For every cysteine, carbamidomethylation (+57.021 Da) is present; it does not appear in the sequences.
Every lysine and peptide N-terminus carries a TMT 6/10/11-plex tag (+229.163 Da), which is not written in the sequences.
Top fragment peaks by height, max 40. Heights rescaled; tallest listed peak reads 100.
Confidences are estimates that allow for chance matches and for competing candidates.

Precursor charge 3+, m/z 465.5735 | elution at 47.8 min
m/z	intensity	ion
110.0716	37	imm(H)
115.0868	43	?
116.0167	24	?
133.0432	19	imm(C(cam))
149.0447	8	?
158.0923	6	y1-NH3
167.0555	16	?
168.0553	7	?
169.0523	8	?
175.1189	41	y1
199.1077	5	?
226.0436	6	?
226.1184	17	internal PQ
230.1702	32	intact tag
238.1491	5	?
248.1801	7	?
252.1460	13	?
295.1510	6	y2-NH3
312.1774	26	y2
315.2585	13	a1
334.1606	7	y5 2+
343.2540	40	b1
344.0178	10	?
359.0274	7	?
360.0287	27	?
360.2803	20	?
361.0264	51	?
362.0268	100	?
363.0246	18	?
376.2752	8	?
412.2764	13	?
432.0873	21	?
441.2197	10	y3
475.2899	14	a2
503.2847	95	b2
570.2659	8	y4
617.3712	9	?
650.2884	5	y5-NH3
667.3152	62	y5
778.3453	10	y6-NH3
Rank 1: ICPQPEEHR - 0.99
Chemical formula: C56[13C]4H96N17[15N]O18S
Precursor mass error: +0.8 ppm
Matched intensity: 51%
Cleavages seen: 7 of 8
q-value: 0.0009
From protein: Alpha-2-macroglobulin (A2M, Q7SIH1)
Residues: 690-698
Protein's organism: Bos taurus
Precursor neutral mass: 1393.699 Da

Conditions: The sample derives from Bos taurus. Naturally occurring bovine mastitis was studied by quantifying milk and serum proteome changes in healthy cows, cows with subclinical mastitis and cows with clinical mastitis. Samples from individual cows were TMT sixplex labelled together with a pooled internal standard and analysed by shotgun LC-MS/MS; these runs are the serum sets. Proteolysis was carried out with trypsin. The instrument was Q Exactive.